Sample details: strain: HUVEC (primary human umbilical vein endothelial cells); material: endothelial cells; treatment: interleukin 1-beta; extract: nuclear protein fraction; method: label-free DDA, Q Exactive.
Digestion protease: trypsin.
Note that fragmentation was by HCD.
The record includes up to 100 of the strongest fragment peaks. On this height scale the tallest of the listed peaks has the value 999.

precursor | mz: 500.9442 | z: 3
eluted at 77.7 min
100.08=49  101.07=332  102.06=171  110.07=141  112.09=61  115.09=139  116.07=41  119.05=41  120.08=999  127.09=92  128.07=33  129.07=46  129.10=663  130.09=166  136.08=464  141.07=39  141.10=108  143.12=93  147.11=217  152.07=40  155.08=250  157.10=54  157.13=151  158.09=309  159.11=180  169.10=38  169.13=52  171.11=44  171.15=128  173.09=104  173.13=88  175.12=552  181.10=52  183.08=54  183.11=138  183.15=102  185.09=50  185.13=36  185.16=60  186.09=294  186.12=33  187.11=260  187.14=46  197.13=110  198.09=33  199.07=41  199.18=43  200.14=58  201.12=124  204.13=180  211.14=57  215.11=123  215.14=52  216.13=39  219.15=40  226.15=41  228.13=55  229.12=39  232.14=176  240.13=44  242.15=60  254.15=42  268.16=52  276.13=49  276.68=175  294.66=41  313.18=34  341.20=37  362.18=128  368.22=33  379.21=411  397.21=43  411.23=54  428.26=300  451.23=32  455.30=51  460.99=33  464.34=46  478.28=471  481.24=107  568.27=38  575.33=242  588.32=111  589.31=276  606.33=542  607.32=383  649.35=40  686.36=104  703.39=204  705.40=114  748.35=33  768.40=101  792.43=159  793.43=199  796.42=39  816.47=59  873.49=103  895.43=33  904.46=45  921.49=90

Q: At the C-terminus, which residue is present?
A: The residue is arginine (R).

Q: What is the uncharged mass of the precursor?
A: 1499.811 Da, the result of (m/z minus 1.00728) times 3.

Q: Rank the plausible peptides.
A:
1. PSKGPLQ(deam)SVQVFGR (0.99)

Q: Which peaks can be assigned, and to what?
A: Imm-Q at 101.07 | Imm-R-NH3 at 112.09 | Imm-F at 120.08 | b3(2+) at 157.10 | y1-NH3 at 158.09 | y1 at 175.12 | b2 at 185.09 | y2-NH3 at 215.11 | y2 at 232.14 | internal-GPL at 268.16 | b3 at 313.18 | y3-NH3 at 362.18 | y3 at 379.21 | internal-GPLQ(deam) at 397.21 | y4 at 478.28 | y5-NH3 at 589.31 | y5 at 606.33 | y6 at 705.40 | y7 at 792.43 | b8 at 796.42 | y8-NH3 at 904.46 | y8 at 921.49

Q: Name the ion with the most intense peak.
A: Assignment for m/z 120.08: Imm-F, i.e. the immonium ion of phenylalanine.

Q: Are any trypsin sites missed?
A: Yes, 1; the enzyme did not cut after K3.

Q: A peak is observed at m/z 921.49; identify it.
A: That's y8 at m/z 921.49, in other words the last 8 residues (QSVQVFGR), charge 1+.

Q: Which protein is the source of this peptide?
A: Small ribosomal subunit protein uS9 (RPS16, P62249), residues 2 to 15.